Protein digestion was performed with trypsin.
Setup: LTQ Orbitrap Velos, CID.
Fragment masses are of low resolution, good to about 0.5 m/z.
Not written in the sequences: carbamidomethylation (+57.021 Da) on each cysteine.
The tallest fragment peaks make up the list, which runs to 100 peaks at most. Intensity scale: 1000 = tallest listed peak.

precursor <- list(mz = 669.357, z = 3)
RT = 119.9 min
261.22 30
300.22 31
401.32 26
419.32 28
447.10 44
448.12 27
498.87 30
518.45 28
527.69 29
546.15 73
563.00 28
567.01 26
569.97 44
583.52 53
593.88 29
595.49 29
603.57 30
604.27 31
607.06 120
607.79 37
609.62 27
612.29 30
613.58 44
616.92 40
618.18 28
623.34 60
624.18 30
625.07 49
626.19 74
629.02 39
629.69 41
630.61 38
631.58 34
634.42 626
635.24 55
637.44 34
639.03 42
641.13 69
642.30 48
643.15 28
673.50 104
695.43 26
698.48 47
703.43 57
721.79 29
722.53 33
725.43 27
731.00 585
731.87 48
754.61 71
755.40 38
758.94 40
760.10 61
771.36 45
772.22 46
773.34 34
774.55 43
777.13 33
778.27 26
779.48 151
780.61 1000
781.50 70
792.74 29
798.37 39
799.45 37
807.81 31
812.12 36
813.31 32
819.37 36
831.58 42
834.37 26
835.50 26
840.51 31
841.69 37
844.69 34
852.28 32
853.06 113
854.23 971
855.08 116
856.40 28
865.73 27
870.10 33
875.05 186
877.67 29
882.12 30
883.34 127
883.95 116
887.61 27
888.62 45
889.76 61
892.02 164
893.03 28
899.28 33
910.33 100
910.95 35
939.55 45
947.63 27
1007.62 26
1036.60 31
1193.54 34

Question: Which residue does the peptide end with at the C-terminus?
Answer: Lysine, K.

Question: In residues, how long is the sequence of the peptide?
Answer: Length: 18 residues.

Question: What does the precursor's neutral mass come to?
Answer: From (m/z − 1.00728) × 3 we get 2005.049 Da.

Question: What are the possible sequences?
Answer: ADIFVDPVLHTACALDIK[Label:13C(6)15N(2)]
Estimated probability: 0.99
Lower-ranked matches: none

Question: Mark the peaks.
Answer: y14^2 (780.61), y15^2 (854.23), y13^2 (731.00), y12^2 (673.50), y16^2 (910.33), y7 (798.37), b3 (300.22), y9 (1036.60)

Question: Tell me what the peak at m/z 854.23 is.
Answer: m/z 854.23 is due to y15^2, that is, the last 15 residues (FVDPVLHTACALDIK), charge 2+.

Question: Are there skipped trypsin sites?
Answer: Missed sites: 0.

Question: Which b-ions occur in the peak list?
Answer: b3.

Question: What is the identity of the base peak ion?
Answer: Ion y14^2 is the peak at m/z 780.61: the last 14 residues (VDPVLHTACALDIK), charge 2+.